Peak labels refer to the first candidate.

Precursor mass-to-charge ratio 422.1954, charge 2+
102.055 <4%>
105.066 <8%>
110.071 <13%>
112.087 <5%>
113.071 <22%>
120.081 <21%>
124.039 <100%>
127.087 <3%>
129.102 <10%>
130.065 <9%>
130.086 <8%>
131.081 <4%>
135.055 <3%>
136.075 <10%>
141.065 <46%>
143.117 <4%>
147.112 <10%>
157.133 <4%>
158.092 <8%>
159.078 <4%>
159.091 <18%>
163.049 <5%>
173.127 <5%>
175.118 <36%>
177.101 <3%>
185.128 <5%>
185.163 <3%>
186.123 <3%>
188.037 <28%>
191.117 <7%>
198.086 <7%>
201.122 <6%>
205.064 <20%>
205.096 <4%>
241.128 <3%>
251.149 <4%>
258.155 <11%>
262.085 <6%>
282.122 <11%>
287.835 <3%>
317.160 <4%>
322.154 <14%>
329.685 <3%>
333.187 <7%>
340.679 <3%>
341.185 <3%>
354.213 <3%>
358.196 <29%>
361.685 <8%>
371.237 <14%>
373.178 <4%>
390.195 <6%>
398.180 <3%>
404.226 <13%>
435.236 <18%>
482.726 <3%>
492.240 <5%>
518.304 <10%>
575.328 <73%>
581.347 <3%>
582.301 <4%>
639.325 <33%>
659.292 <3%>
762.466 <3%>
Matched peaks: y1 +R 175.118, y2 +M(ox) 322.154, y3 +L 435.236, y4 +F 582.301, y5 +G 639.325, b2 +GM(ox) 205.064, b3 +G 262.085, y1-NH3 158.092, y2-CH4SO 258.155, y3-CH4SO 371.237, y4-CH4SO 518.304, y5-CH4SO 575.328, b2-CH4SO 141.065, b3-CH4SO 198.086, parent-CH4SO²⁺ 390.195, immonium R-NH3 112.087, immonium F 120.081
Top candidate: GM(ox)GFLM(ox)R (confidence 99%)
PTMs: oxidation on M2 and oxidation on M6; Elemental formula: C35H58N10O10S2; Error: -1.9 ppm; Intensity explained: 44%; Bonds covered: 5 of 6; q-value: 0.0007; Source protein: Stalled ribosome sensor GCN1 (GCN1, Q92616); Organism: Homo sapiens

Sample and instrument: The sample comes from Homo sapiens. Proteins were subjected to digestion with trypsin. Mass spectrometer: Q Exactive. Fragmentation method: HCD.